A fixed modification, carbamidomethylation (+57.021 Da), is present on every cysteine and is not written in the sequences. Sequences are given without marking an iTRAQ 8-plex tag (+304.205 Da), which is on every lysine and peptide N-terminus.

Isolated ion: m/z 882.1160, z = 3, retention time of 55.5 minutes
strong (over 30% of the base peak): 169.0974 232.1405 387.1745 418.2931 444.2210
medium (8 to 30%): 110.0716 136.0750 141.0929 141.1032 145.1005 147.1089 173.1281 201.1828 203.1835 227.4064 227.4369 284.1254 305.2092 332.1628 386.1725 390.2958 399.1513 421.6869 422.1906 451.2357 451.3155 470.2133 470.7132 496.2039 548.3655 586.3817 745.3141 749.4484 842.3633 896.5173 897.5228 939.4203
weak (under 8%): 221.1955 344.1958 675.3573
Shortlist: {"IPAYFITVNDPAVPPGEDPDGR": "fairly confident, 90%"}
Modified residues: only the fixed ones
Formula: C113[13C]7H182N29[15N]O37
Monoisotopic mass: 2643.3487 Da
Error: -8.5 ppm
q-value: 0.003
Neutral mass: 2643.326 Da
Identified fragments:
immonium Y: 136.0750
int PA-CO: 141.1032
int PA: 169.0974
y2: 232.1405
int DPA: 284.1254
int PAY: 332.1628
a1: 390.2958
int PGED: 399.1513
b1: 418.2931
y8++: 421.6869
y4: 444.2210
y9++: 470.2133
int PPGED: 496.2039
b3: 586.3817
y7: 745.3141
b4: 749.4484
y8: 842.3633
b5: 896.5173
b5 isotope: 897.5228
y9: 939.4203

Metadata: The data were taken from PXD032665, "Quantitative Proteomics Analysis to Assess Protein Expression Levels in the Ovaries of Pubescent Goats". This sample is of Capra hircus origin. Protein cleavage by trypsin. Spectra from Q Exactive HF.